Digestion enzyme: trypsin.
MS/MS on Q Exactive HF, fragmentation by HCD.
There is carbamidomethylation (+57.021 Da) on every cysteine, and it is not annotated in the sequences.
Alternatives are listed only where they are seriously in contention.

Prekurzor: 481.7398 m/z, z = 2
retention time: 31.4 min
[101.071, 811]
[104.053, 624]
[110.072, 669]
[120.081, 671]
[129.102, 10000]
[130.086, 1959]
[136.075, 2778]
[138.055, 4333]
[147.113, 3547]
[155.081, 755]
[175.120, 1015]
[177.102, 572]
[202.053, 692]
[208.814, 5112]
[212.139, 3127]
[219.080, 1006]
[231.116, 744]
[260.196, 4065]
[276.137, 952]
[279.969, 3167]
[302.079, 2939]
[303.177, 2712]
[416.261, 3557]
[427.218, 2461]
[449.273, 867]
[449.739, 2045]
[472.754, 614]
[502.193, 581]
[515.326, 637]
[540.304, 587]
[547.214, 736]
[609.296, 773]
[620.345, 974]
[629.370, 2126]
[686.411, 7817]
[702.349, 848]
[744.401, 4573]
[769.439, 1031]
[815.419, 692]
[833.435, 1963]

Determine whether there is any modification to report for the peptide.
Yes. Reportable: oxidation on M2.

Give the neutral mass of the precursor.
961.465 Da, obtained as 2 × (m/z − 1.00728).

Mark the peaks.
175.120 y1 +R; 303.177 y3 +AG; 416.261 y4 +I; 515.326 y5 +V; 629.370 y6 +N; 744.401 y7 +D; 219.080 b2 +AM[Oxidation]; 547.214 b5 +DNV; 155.081 b2-64; 449.739 p-64(2+); 104.053 immonium M

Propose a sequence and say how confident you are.
AM[Oxidation]DNVIAGR (confidence 99%)

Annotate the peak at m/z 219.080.
The ion b2 gives the peak at m/z 219.080; it corresponds to the first 2 residues (AM), charge 1+.

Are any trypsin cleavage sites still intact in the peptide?
It has none.